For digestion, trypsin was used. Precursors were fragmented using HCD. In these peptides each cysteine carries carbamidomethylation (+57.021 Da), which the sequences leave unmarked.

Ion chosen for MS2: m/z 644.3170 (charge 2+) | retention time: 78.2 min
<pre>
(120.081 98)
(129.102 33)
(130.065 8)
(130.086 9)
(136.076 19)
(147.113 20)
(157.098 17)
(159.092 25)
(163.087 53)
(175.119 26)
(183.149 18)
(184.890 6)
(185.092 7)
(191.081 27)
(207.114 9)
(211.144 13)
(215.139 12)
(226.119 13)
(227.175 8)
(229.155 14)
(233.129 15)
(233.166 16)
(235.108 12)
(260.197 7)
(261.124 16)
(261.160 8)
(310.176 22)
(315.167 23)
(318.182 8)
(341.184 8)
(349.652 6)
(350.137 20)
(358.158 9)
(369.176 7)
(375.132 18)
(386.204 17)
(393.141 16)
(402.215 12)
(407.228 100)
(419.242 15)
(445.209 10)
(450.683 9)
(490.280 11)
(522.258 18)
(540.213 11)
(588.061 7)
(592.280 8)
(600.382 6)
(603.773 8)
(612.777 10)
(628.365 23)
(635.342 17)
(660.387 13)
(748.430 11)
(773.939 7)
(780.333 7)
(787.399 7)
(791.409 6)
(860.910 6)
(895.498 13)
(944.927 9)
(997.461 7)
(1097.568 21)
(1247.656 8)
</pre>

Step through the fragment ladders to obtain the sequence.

With a charge of 2+, the precursor at m/z 644.3170 amounts to 1286.619 Da as a neutral molecule.

Start at 19.018 (water plus a proton) and follow the y series from the C-terminus:
y1 147.113: +128.095 = K
y2 310.176: +163.063 = Y
y3 407.228: +97.052 = P
y4 522.258: +115.030 = D
y5 635.342: +113.084 = L/I
y6 748.430: +113.088 = L/I
y7 895.498: +147.068 = F
y9 1097.568: +202.070 = possibly A + M, or D + S
Between the last y ion and the whole peptide (MH+): 190.06 = F with the terminal +43.01

b ions: N-terminus first, starting mass one proton (1.007):
b1 191.081: +190.074 = F with the terminal +43.01
b3 393.141: +202.060 = possibly A + M, or D + S
b4 540.213: +147.072 = F

So far the sequence reads (+43.01)-F(202.060 Da)FLLDPYK, with masses in place of the unread parts. L stands for leucine or isoleucine, which have the same mass.

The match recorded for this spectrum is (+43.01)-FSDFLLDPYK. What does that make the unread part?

202.060 Da is SD, whose residues add up to 202.059.
Total: 1286.618 Da calculated, 1286.619 Da from the precursor.

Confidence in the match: 99%
Peak labels: y3 407.228, Imm-F 120.081, a1 163.087, y1-H2O 129.102, b1 191.081, y2 310.176, y9 1097.568, y1 147.113, int(SDF) 350.137, Imm-Y 136.076, y4 522.258, b3-H2O 375.132, y5 635.342, b3 393.141, int(PY) 261.124, int(FL-CO) 233.166, int(PY-CO) 233.129, y7 895.498, b4 540.213, y6 748.430, y1-NH3 130.086, int(LL) 227.175, int(FL) 261.160